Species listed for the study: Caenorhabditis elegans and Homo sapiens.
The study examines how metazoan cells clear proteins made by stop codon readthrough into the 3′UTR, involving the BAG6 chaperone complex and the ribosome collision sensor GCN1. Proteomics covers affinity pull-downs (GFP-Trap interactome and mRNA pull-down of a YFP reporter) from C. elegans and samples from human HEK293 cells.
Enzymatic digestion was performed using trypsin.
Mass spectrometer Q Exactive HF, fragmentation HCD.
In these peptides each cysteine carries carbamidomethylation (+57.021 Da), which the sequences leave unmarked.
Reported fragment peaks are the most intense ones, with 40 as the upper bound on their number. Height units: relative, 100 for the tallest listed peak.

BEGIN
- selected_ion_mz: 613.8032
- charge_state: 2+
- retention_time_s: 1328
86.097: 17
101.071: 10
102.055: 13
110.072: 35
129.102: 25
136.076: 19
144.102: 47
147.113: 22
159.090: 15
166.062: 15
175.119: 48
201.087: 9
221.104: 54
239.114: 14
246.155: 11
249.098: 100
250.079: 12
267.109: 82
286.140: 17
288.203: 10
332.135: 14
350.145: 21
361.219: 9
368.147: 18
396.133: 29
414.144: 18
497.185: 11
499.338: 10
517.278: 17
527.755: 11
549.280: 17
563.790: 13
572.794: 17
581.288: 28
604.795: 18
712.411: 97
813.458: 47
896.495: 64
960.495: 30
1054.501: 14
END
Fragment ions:
ion	m/z
b2-H2O	249.098
y6	712.411
b2	267.109
y8-CH4SO	896.495
y1	175.119
y7	813.458
Imm-H	110.072
y8	960.495
b3-H2O	396.133
b3-CH4SO	350.145
b3	414.144
precursor-H2O++	604.795
y9-CH4SO++	517.278
Imm-L/I	86.097
y9++	549.280
a2	239.114
a1	102.055
y2	246.155
b4-H2O	497.185
Imm-Q	101.071
Putative IDs:
* EHM[+15.9949]TPQQLAR | confident, 99%
Mods: oxidation on M3 | Formula: C50H83N17O17S | Calculated monoisotopic mass: 1225.5874 Da | Error: +3.7 ppm | Matched intensity: 65% | Bond coverage: 6 of 9 | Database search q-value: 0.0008 | From protein: HIG1 domain-containing protein (CELE_M05D6.5, Q21524) | Position in protein: 28-37 | Precursor neutral mass: 1225.592 Da | Order not fixed by the main ion series: P5-L8